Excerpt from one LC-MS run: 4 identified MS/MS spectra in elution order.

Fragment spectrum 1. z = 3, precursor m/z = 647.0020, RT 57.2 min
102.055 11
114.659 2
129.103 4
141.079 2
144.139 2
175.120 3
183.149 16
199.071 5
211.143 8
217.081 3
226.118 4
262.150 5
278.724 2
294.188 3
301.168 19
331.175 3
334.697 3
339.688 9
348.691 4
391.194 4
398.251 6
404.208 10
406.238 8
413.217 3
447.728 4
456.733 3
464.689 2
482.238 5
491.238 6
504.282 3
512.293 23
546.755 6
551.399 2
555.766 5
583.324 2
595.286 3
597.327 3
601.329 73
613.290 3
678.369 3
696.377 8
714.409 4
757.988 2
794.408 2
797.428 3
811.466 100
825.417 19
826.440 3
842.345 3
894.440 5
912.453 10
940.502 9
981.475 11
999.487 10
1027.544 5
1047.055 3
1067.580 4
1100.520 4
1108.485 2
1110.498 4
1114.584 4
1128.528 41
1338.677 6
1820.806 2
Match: RLQNPSESSEPIPLESR
Est. probability: 99%
Marked peaks:
175.120 → y(1)
262.150 → y(2)
391.194 → y(3)
504.282 → y(4)
601.329 → y(5)
301.168 → y(5)^2
714.409 → y(6)
811.466 → y(7)
406.238 → y(7)^2
940.502 → y(8)
1027.544 → y(9)
1114.584 → y(10)
398.251 → b(3)
512.293 → b(4)
696.377 → b(6)
348.691 → b(6)^2
825.417 → b(7)
413.217 → b(7)^2
912.453 → b(8)
456.733 → b(8)^2
999.487 → b(9)
1128.528 → b(10)
613.290 → b(11)^2
1338.677 → b(12)
583.324 → y(5)-H2O
678.369 → b(6)-H2O
339.688 → b(6)-H2O^2
404.208 → b(7)-H2O^2
894.440 → b(8)-H2O
447.728 → b(8)-H2O^2
981.475 → b(9)-H2O
491.238 → b(9)-H2O^2
1110.498 → b(10)-H2O
555.766 → b(10)-H2O^2
797.428 → a(7)
183.149 → int PI-CO
199.071 → int SE-H2O
211.143 → int PI
217.081 → int SE
102.055 → Imm-E

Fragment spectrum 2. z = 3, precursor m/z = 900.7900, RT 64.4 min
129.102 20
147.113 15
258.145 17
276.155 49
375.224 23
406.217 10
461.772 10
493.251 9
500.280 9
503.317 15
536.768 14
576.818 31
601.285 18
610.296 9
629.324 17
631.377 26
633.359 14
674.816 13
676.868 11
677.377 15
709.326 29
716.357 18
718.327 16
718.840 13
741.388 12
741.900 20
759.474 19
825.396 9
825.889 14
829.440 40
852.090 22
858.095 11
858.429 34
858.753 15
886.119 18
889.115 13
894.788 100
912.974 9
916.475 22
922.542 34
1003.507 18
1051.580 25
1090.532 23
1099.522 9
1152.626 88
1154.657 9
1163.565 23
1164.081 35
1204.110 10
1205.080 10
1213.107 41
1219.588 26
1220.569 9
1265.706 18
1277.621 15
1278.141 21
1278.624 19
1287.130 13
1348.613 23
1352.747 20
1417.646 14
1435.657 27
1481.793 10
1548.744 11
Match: RETIESLSSSEESITEYKQKVEK
Est. probability: 99%
Marked peaks:
147.113 → y(1)
276.155 → y(2)
375.224 → y(3)
503.317 → y(4)
631.377 → y(5)
759.474 → y(6)
922.542 → y(7)
461.772 → y(7)^2
1051.580 → y(8)
1152.626 → y(9)
576.818 → y(9)^2
1265.706 → y(10)
633.359 → y(10)^2
1352.747 → y(11)
676.868 → y(11)^2
1481.793 → y(12)
741.388 → y(12)^2
500.280 → b(4)
629.324 → b(5)
716.357 → b(6)
829.440 → b(7)
916.475 → b(8)
1003.507 → b(9)
1090.532 → b(10)
1219.588 → b(11)
610.296 → b(11)^2
1348.613 → b(12)
674.816 → b(12)^2
1435.657 → b(13)
718.327 → b(13)^2
1548.744 → b(14)
825.396 → b(15)^2
1099.522 → b(19)^2
1163.565 → b(20)^2
1213.107 → b(21)^2
1277.621 → b(22)^2
129.102 → y(1)-H2O
258.145 → y(2)-H2O
406.217 → b(7)-H2O^2
493.251 → b(9)-H2O^2
536.768 → b(10)-H2O^2
601.285 → b(11)-H2O^2
1417.646 → b(13)-H2O
709.326 → b(13)-H2O^2
1204.110 → b(21)-H2O^2
894.788 → prec-H2O^3

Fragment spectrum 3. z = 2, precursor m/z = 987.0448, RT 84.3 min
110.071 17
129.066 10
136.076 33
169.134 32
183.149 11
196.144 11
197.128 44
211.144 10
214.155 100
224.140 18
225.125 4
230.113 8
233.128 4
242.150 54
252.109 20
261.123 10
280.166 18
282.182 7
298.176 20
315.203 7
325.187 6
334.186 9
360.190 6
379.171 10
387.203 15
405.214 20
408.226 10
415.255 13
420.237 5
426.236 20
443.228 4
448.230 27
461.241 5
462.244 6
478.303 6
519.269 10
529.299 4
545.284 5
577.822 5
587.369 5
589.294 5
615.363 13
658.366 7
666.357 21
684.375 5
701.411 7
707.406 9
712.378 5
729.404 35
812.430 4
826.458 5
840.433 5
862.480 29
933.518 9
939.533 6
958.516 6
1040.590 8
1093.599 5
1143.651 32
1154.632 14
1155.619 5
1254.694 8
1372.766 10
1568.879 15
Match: QIYPVTQPLAPVHNPISV
Est. probability: 99%
Marked peaks:
415.255 → y(4)
529.299 → y(5)
666.357 → y(6)
862.480 → y(8)
933.518 → y(9)
1143.651 → y(11)
1372.766 → y(13)
1568.879 → y(15)
242.150 → b(2)
405.214 → b(3)
1254.694 → y(12)-NH3
224.140 → b(2)-H2O
225.125 → b(2)-NH3
387.203 → b(3)-H2O
684.375 → b(6)-H2O
812.430 → b(7)-H2O
1093.599 → b(10)-H2O
214.155 → a(2)
169.134 → int PV-CO
183.149 → int PL-CO
197.128 → int PV
211.144 → int PL
230.113 → int TQ
233.128 → int YP-CO
252.109 → int HN
261.123 → int YP
280.166 → int PVT-H2O
282.182 → int PLA
298.176 → int PVT
325.187 → int NPI
334.186 → int PVH
360.190 → int YPV
426.236 → int PVTQ
448.230 → int PVHN
461.241 → int YPVT
462.244 → int HNPI
478.303 → int PLAPV
545.284 → int PVHNP
615.363 → int PLAPVH
658.366 → int PVHNPI
110.071 → Imm-H
136.076 → Imm-Y

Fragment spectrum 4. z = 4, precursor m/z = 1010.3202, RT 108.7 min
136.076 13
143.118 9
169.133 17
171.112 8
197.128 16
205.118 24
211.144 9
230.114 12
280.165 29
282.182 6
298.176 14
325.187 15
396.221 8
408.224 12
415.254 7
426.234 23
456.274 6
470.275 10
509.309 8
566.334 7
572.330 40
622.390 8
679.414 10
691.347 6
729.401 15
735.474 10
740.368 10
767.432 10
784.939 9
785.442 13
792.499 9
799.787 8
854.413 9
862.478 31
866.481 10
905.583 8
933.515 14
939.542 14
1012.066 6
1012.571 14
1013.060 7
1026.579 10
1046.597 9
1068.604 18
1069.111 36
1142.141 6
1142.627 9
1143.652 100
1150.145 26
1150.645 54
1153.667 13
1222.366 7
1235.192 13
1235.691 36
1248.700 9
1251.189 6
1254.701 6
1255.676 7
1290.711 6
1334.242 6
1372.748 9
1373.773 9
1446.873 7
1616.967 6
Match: AVPVQALLLNQELLLNPTHQIYPVTQPLAPVHNPISV picked at isotope +1
Est. probability: 85%
Marked peaks:
205.118 → y(2)
415.254 → y(4)
862.478 → y(8)
933.515 → y(9)
1046.597 → y(10)
1143.652 → y(11)
572.330 → y(11)^2
1372.748 → y(13)
784.939 → y(15)^2
866.481 → y(16)^2
171.112 → b(2)
566.334 → b(6)
679.414 → b(7)
792.499 → b(8)
905.583 → b(9)
1153.667 → b(21)^2
1235.192 → b(22)^2
1254.701 → y(12)-NH3
143.118 → a(2)
280.165 → int PVT-H2O
282.182 → int PLA
298.176 → int PVT
325.187 → int PVQ
396.221 → int PVQA
426.234 → int LNPT
509.309 → int PVQAL
622.390 → int PVQALL
740.368 → int PTHQIY
136.076 → Imm-Y
785.442 → y(15)^2+i
1235.691 → b(22)^2+i

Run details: Sampled organism(s): Homo sapiens. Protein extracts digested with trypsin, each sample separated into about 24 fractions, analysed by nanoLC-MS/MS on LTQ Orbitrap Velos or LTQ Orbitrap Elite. Fragmentation method: HCD.